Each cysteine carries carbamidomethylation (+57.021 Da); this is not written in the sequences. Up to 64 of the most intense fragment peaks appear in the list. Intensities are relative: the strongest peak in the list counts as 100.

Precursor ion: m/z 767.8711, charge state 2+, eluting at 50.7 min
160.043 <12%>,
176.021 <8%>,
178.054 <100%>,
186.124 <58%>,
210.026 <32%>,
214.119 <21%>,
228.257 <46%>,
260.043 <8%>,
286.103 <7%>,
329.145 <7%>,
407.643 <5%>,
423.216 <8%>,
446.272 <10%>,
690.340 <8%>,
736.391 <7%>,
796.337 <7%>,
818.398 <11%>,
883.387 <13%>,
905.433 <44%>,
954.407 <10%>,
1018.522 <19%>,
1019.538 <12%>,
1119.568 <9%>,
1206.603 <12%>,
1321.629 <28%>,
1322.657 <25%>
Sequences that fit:
- NVDSTLSQEDAISR, 0.99
PTMs: none
Molecular formula: C61H103N19O27
Theoretical neutral mass: 1533.7271 Da
Precursor error: +0.4 ppm
Matched intensity: 43%
Backbone bonds with an ion: 8 of 13
Source protein: Eukaryotic translation initiation factor 3 subunit I (LOC112452744, A0A6J1PH63)
Residues: 129-142
Ion assignments:
186.124 a2
214.119 b2
329.145 b3
446.272 y4
690.340 y6
818.398 y7
905.433 y8
1018.522 y9
1119.568 y10
1206.603 y11
1321.629 y12

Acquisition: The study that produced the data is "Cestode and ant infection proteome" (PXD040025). In terms of species, the sample is from Temnothorax nylanderi. enzyme=trypsin. How were the spectra acquired? On Q Exactive HF, using HCD.